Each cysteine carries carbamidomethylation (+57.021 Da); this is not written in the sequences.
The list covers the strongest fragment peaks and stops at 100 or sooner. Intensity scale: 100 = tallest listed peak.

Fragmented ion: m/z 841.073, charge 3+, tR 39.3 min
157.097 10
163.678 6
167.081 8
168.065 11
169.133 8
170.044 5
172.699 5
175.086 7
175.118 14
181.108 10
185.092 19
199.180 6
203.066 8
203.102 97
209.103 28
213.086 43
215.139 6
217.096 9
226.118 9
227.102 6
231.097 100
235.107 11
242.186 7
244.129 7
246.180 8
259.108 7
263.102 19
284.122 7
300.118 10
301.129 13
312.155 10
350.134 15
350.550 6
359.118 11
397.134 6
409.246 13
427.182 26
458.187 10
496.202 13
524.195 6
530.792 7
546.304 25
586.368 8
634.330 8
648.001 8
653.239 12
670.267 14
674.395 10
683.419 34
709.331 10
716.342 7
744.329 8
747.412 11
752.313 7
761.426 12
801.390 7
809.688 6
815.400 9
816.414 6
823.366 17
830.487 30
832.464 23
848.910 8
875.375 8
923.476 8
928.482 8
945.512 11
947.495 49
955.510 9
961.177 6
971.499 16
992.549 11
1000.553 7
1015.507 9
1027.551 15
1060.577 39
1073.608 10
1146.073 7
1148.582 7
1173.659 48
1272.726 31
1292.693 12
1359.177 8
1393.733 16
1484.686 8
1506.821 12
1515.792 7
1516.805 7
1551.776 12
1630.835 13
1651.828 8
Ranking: {"TEFDSPDVDNEVLIDASKHYVK": "99%"}
Modified residues: none; Formula: C111H169N27O40; Calculated mass: 2520.2020 Da; Protein: Ribosomal protein uS12 methylthiotransferase RimO (rimO, A5FA30); Position in protein: 394-415; Protein's organism: Flavobacterium johnsoniae; Order not shown by the fragments: T1-E2, F3-S5, P6-V8, D9-E11, V21-K22
Peak assignments: 157.097: int SP-28, 167.081: int SP-18, 185.092: int SP, 203.066: int DS, 203.102: a(2), 213.086: b(2)-18, 231.097: b(2), 235.107: int FD-28, 246.180: y(2), 263.102: int FD, 300.118: int DSP, 301.129: int HY, 312.155: int PDV, 350.134: int FDS, 359.118: int DNE, 409.246: y(3), 427.182: int PDVD, 458.187: int VDNE, 530.792: y(9)^2, 546.304: y(4), 670.267: int PDVDNE, 674.395: y(5), 761.426: y(6), 832.464: y(7), 947.495: y(8), 971.499: y(17)^2, 1060.577: y(9), 1146.073: y(20)^2, 1173.659: y(10), 1272.726: y(11), 1630.835: y(14)

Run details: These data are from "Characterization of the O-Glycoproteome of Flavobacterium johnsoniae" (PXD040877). The sample comes from Flavobacterium johnsoniae UW101. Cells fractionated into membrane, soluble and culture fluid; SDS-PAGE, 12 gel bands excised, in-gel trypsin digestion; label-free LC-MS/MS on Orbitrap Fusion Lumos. Sample conditions: strain: UW101; extract: SDS-PAGE gel bands, trypsin digest. Peptides were produced with trypsin as the protease. Instrument of acquisition: Orbitrap Fusion Lumos.